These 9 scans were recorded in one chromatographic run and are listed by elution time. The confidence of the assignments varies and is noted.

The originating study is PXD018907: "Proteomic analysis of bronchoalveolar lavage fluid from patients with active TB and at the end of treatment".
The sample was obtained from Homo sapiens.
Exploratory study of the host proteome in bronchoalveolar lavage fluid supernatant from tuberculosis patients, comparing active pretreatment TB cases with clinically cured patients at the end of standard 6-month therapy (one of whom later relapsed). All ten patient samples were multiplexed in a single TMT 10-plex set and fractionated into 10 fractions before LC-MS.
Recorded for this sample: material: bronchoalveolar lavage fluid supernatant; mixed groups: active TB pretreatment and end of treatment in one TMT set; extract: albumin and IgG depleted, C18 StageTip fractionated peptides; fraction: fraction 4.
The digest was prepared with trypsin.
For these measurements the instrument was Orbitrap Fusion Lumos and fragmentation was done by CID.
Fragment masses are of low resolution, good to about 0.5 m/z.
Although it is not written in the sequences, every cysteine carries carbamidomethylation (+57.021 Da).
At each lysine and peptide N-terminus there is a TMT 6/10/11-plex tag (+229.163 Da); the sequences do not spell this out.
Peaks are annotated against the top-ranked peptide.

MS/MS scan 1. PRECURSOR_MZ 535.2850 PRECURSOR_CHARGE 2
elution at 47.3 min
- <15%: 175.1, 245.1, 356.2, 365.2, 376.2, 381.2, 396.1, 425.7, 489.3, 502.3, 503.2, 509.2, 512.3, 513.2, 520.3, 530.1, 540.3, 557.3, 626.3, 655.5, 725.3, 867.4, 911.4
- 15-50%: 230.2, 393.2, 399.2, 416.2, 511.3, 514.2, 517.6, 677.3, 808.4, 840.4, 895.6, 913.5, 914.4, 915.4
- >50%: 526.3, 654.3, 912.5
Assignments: b3 654.3, precursor-H2O²⁺ 526.3, y6 677.3, b6 895.6, b1 393.2, y4-NH3 399.2, b5 808.4, y4 416.2, a1 365.2, y5-NH3 513.2, y1 175.1, a3 626.3, b2 540.3, a6 867.4, y2-NH3 245.1
Proposed peptide: YFNPGSR 0.98
PTMs: only the fixed ones
Monoisotopic mass: 1068.5555 Da
Cleavages seen: 5 of 6
Specificity: one end was not made by the enzyme

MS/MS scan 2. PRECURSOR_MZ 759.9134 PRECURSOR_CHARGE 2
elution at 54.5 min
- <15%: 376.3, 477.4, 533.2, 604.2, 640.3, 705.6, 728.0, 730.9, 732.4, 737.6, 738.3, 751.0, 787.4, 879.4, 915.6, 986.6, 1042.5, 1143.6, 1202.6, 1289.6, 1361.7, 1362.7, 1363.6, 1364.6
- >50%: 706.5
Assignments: precursor-H2O²⁺ 751.0, b5 732.4, y6 986.6, b3 533.2, y4 787.4, y3 640.3, b6 879.4, y2 477.4, b4 604.2, b7 1042.5, b8 1143.6
Proposed peptide: SSEAQFYTK 0.99
PTMs: only the fixed ones
Monoisotopic mass: 1517.8132 Da
Cleavages seen: 6 of 8
Specificity: one end was not made by the enzyme

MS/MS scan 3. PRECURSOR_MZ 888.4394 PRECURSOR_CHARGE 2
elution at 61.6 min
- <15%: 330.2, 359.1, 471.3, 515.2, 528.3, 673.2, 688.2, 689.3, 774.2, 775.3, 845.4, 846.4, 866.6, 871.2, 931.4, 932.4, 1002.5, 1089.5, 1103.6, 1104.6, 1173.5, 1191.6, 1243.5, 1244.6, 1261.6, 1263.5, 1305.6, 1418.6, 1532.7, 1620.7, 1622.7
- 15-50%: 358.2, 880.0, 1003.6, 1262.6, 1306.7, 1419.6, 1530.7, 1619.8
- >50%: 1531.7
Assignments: b13 1530.7, b1 358.2, y5 515.2, b10-NH3 1244.6, b10 1261.6, y13 1305.6, b7 1002.5, y8 774.2, y9 845.4, b2 471.3, y7 673.2, b4 688.2, b6 931.4, b3 528.3, b9-NH3 1173.5, a1 330.2, y14 1418.6, b10-H2O 1243.5, b8 1103.6
Proposed peptide: QLGCGWATSAPGN[+0.9840]AR 0.90
PTMs: deamidation on N13
Monoisotopic mass: 1774.8624 Da
Cleavages seen: 9 of 14

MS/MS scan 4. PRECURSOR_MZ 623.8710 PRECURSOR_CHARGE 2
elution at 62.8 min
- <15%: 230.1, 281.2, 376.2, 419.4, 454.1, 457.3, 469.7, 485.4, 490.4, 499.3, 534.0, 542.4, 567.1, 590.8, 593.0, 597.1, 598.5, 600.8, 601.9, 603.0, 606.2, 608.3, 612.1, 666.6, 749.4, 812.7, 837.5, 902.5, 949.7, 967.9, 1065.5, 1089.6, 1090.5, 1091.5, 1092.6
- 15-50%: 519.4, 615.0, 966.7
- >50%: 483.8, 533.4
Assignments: b7²⁺ 483.8, b8²⁺ 533.4, b7 966.7, precursor-H2O²⁺ 615.0, b8 1065.5, b6 837.5, y2 281.2, b5-NH3 749.4, b2 499.3
Proposed peptide: LRPVAAEVY 0.95
PTMs: only the fixed ones
Monoisotopic mass: 1245.7284 Da
Cleavages seen: 4 of 8
Specificity: one end was not made by the enzyme

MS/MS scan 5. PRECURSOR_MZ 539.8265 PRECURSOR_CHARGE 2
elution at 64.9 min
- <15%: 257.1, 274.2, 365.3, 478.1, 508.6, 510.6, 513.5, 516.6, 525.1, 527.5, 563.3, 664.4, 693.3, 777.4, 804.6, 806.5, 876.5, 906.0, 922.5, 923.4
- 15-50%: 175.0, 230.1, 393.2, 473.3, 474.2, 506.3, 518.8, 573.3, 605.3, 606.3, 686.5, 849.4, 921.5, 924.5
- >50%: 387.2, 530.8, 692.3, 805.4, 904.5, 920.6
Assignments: b4 692.3, b5 805.4, b6 904.5, y3 387.2, precursor-H2O²⁺ 530.8, y6 686.5, y1 175.0, b1 393.2, y5 573.3, b2 506.3, b4 iso1 693.3, y2-NH3 257.1, b5 iso1 806.5, a1 365.3, a4 664.4, a5 777.4, b3 563.3, y2 274.2, a6 876.5
Proposed peptide: YLGELVR 0.50; or YLGEIVR 0.50
Mass alone cannot separate the I and L versions.

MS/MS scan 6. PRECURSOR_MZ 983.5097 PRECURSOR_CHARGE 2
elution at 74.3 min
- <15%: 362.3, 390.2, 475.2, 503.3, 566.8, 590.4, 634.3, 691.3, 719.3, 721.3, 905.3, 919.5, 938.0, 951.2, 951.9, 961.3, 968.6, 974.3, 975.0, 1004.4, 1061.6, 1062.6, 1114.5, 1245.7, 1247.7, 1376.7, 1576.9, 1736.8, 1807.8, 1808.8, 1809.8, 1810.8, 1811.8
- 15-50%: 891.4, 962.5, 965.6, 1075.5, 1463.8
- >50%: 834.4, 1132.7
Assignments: y12 1132.7, y8 834.4, b7 962.5, y9 891.4, b8 1075.5, y15 1463.8, y13 1247.7, b10 1245.7, y7 721.3, b6 905.3, y11 1061.6, y16 1576.9, b1 390.2, b4 719.3, b2 503.3, b3 590.4, a1 362.3, y12²⁺ 566.8, a2 475.2, y11 iso1 1062.6, y14 1376.7, a4 691.3, y6 634.3
Proposed peptide: CLSEDAGLGISSTASLR 0.99
PTMs: only the fixed ones
Monoisotopic mass: 1965.0040 Da
Cleavages seen: 11 of 16
Specificity: one end was not made by the enzyme

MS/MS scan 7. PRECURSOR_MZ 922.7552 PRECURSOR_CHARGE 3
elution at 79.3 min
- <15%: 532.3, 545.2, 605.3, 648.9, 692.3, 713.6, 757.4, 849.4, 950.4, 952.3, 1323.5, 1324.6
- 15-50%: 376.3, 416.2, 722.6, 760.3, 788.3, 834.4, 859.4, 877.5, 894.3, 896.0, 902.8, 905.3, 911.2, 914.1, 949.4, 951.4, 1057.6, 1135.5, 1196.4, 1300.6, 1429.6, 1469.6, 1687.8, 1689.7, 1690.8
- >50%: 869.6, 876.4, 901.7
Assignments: y13²⁺ 901.7, y1 376.3, b10²⁺ 722.6, y6 949.4, y5 834.4, y7 1135.5, b18²⁺ 1196.4, b9²⁺ 648.9, b10-H2O²⁺ 713.6, y3 605.3, y9 1323.5, y9 iso1 1324.6, b5 849.4, y6 iso1 950.4
Proposed peptide: FFTSHN[+0.9840]GM[+15.9949]QFSTWDNDNDK 0.90
PTMs: deamidation on N6 and oxidation on M8
Monoisotopic mass: 2765.2433 Da
Cleavages seen: 9 of 18

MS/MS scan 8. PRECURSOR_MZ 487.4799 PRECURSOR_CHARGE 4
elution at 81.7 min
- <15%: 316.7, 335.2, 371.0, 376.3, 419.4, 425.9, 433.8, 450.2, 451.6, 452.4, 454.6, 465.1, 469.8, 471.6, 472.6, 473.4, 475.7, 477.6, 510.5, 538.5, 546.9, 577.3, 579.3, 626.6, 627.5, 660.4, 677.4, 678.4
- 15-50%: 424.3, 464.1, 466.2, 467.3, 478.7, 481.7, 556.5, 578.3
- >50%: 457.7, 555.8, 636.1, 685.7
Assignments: y7²⁺ 457.7, y9²⁺ 555.8, b10²⁺ or y11²⁺ 685.7, y10²⁺ 636.1, b3 578.3, y3 464.1, y4 577.3, b4 677.4, b2 450.2, b3 iso1 579.3, y2 335.2, b4-NH3 660.4, b4 iso1 678.4
Proposed peptide: GYQVCPVLADIECR + a calcium ion in place of two protons (+37.947 Da) (site open) 0.90

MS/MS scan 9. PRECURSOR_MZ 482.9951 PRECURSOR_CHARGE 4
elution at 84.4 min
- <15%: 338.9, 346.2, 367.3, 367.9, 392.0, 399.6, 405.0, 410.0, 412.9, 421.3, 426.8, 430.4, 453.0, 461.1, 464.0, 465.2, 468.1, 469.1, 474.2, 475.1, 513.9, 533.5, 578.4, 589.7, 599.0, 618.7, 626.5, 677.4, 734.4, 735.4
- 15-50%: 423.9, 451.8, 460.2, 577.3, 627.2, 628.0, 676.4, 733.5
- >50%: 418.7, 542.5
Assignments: y10²⁺ 542.5, y12²⁺ 627.2, b3 577.3, b4 676.4, b5 or y14²⁺ 733.5, b6²⁺ 423.9, y11²⁺ 599.0, y9²⁺ 513.9, b3 iso1 578.4, b4²⁺ 338.9, b4 iso1 677.4, y3 346.2
Proposed peptide: FSLVGIGGQDLNEGNR with an aluminium ion in place of three protons (+23.958 Da) (unlocalised) 0.90